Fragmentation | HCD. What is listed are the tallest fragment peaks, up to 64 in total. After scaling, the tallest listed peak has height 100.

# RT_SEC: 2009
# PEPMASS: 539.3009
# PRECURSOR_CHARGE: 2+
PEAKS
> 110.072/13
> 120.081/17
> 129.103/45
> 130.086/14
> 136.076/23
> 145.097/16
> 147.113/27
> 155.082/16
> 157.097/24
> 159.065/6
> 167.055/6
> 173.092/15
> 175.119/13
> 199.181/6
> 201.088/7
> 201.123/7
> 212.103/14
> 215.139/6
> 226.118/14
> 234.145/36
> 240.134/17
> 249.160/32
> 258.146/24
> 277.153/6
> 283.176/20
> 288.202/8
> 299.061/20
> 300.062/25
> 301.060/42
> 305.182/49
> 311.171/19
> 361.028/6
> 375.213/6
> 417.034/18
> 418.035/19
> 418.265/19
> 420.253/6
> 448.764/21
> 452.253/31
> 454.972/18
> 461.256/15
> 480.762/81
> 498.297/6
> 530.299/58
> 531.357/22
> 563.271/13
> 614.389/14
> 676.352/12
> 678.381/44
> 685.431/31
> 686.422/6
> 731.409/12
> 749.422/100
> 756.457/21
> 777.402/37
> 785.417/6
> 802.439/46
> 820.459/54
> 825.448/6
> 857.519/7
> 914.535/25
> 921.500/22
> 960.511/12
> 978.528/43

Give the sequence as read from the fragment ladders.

The precursor has m/z 539.3009 and charge 2+, which gives a neutral mass of 1076.587 Da.

The y series goes from the C-terminus, and its starting value is water plus a proton (19.018):
y1 147.113: +128.095 = K
y2 234.145: +87.032 = S
y3 305.182: +71.037 = A
y4 418.265: +113.083 = L/I
y6 678.381: +260.116 = a gap (could be L/I + M(+15.99), or P + Y, in either order)
y7 749.422: +71.041 = A
y8 820.459: +71.037 = A
y9 921.500: +101.041 = T
y10 978.528: +57.028 = G
Difference between MH+ and the last y ion: 99.07 = V

b series read N-terminus first; origin at a proton (1.007):
b? 157.097: +156.090 = a gap (could be R, or G + V, in either order)
b? 258.146: +101.049 = T

Result: VGTAA[gap 260.116]LASK, incomplete where a mass is shown. Each L may be isoleucine.

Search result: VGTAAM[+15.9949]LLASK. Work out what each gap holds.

M[+15.9949]L accounts for the 260.116 gap (calc. 260.119).
The peptide's calculated mass is 1076.590 Da.

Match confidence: 99%
Matched peaks: 147.113 (y1), 234.145 (y2), 305.182 (y3), 418.265 (y4), 678.381 (y6), 749.422 (y7), 375.213 (y7++), 820.459 (y8), 921.500 (y9), 461.256 (y9++), 978.528 (y10), 157.097 (b2), 258.146 (b3), 130.086 (y1-NH3), 614.389 (y6-CH4SO), 731.409 (y7-H2O), 756.457 (y8-CH4SO), 802.439 (y8-H2O), 452.253 (y9-H2O++), 914.535 (y10-CH4SO), 960.511 (y10-H2O), 480.762 (y10-H2O++), 240.134 (b3-H2O), 311.171 (b4-H2O), 129.103 (a2), 530.299 (precursor-H2O++), 145.097 (internal-TA-CO), 155.082 (internal-TA-H2O), 173.092 (internal-TA)